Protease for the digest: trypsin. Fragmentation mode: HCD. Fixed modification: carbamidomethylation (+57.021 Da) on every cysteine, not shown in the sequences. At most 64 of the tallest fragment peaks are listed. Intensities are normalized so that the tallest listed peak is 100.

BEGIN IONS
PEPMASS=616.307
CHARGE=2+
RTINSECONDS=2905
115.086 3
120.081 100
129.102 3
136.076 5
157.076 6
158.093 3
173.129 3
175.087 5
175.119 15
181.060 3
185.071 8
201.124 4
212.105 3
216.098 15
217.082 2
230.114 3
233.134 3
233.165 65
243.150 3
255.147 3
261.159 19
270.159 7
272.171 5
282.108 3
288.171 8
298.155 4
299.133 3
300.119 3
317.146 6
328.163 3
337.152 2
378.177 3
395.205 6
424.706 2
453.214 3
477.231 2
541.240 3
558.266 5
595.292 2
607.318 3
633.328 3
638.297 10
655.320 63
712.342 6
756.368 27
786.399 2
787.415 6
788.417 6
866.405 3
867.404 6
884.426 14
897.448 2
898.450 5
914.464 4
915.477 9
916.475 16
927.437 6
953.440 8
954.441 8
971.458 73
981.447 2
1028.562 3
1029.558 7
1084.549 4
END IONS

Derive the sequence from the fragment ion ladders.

The precursor m/z of 616.307 at charge 2+ translates to a neutral mass of 1230.599 Da.

Stepping through the y ions from the C-terminus, beginning from water plus a proton (19.018):
y1 175.119: +156.101 = R
y3 395.205: +220.086 = possibly G + Y (order not shown)
y4 558.266: +163.061 = Y
y5 655.320: +97.054 = P
y6 756.368: +101.048 = T
y7 884.426: +128.058 = Q
y8 971.458: +87.032 = S
y9 1084.549: +113.091 = L/I
Subtract the last y ion from the whole peptide (MH+): 147.06 = F

Partial sequence: FLSQTPY(220.086 Da)R. Leu and Ile weigh the same, so both are written L.

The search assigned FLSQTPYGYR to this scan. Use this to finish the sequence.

GY accounts for the 220.086 gap (calc. 220.085).
Total: 1230.603 Da calculated, 1230.599 Da from the precursor.

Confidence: 99%
Annotation: 120.081 -> imm F, 971.458 -> y(8), 233.165 -> a(2), 655.320 -> y(5), 756.368 -> y(6), 261.159 -> b(2), 216.098 -> int. SQ, 175.119 -> y(1), 884.426 -> y(7), 638.297 -> y(5)-NH3, 954.441 -> y(8)-H2O 13C, 953.440 -> y(8)-H2O, 867.404 -> y(7)-NH3, 317.146 -> int. SQT, 395.205 -> y(3), 136.076 -> imm Y, 558.266 -> y(4), 1084.549 -> y(9), 201.124 -> int. LS, 243.150 -> b(2)-H2O, 328.163 -> y(5)^2, 378.177 -> y(3)-NH3, 173.129 -> int. LS-CO, 158.093 -> y(1)-NH3, 212.105 -> int. QT-H2O, 299.133 -> int. SQT-H2O, 230.114 -> int. QT, 541.240 -> y(4)-NH3, 477.231 -> y(8)-H2O^2